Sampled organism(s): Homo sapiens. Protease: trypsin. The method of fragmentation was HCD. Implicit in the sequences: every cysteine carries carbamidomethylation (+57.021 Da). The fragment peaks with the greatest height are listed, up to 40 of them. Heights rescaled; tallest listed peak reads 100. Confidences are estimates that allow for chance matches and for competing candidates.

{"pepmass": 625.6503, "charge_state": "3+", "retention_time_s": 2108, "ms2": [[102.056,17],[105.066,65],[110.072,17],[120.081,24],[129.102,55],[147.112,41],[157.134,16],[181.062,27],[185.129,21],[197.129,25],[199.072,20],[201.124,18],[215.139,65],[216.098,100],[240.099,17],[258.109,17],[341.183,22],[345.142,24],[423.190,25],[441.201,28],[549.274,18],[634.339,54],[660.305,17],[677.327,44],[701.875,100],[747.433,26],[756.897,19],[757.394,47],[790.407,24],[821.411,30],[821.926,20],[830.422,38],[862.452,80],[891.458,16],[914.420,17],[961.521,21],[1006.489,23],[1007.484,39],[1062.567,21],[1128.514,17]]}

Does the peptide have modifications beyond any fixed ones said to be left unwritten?
None to report.

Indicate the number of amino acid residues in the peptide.
It contains 17 residues.

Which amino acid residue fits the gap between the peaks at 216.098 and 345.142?
Gap of 129.044 observed, consistent with residue mass 129.043 for glutamate (E).

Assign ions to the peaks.
147.112	y1
634.339	y6
747.433	y7
862.452	y8
961.521	y9
1062.567	y10
701.875	y13(2+)
830.422	y15(2+)
216.098	b2
345.142	b3
914.420	b8
1128.514	b10
129.102	y1-H2O
756.897	y14-H2O(2+)
757.394	y14-NH3(2+)
821.411	y15-H2O(2+)
199.072	b2-NH3
157.134	internal LA-CO
185.129	internal LA
201.124	internal TV
240.099	internal QE-H2O
258.109	internal QE
341.183	internal PDK
102.056	Imm-E

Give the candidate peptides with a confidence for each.
SQEQPDKTVDISDLATK (0.99)